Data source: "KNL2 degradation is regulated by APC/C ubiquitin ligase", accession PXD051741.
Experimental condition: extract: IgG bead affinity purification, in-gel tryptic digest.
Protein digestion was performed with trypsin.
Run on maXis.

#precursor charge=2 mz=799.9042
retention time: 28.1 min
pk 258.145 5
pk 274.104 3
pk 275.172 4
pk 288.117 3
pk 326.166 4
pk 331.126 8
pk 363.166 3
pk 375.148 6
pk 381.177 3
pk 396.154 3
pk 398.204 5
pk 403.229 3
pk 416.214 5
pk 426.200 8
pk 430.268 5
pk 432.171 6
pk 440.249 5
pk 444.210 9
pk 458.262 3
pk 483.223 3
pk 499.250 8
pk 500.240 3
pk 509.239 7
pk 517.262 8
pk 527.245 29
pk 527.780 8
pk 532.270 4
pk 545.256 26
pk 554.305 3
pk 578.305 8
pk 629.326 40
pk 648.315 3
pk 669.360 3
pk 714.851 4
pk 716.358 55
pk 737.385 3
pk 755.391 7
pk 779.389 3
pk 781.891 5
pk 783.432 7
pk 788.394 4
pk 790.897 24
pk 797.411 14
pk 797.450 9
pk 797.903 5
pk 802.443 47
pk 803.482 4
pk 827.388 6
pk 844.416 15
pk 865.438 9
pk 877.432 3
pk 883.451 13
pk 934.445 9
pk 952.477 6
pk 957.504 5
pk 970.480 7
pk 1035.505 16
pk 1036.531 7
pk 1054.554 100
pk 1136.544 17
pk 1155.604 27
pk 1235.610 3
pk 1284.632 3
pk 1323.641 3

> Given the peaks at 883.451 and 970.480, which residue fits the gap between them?
The step is 87.029; serine (S) has residue mass 87.032 and matches it.

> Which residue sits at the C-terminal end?
K (lysine).

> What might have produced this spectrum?
1. LGSGETPLQSPEQQK 99%

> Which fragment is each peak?
b3 258.145 | SGE internal 274.104 | y2 275.172 | GET internal 288.117 | GSGE internal 331.126 | SGET internal 375.148 | y3 403.229 | a5 416.214 | b5-H2O 426.200 | TPLQ internal 440.249 | b5 444.210 | PEQQ internal 483.223 | a6 517.262 | b6-H2O 527.245 | y9++ 527.780 | y4 532.270 | b6 545.256 | y10++ 578.305 | y5 629.326 | y13++ 714.851 | y6 716.358 | b8-H2O 737.385 | b8 755.391 | precursor-H2O++ 790.897 | y7-NH3 827.388 | y7 844.416 | b9-H2O 865.438 | b9 883.451 | b10-H2O 952.477 | y8 957.504 | b10 970.480 | y9-H2O 1036.531 | y9 1054.554 | y10 1155.604 | y11 1284.632 | y12-H2O 1323.641

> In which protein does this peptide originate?
Nuclear pore complex protein NUP1 (NUP1, Q9CAF4), residues 86 to 100; the same sequence is also encoded elsewhere (other genes: 2).

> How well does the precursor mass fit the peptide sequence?
With a calculated m/z of 799.9047, the error comes to -0.6 ppm.

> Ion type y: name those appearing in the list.
y2, y3, y4, y5, y6, y7, y8, y9, y10, y11 and y13.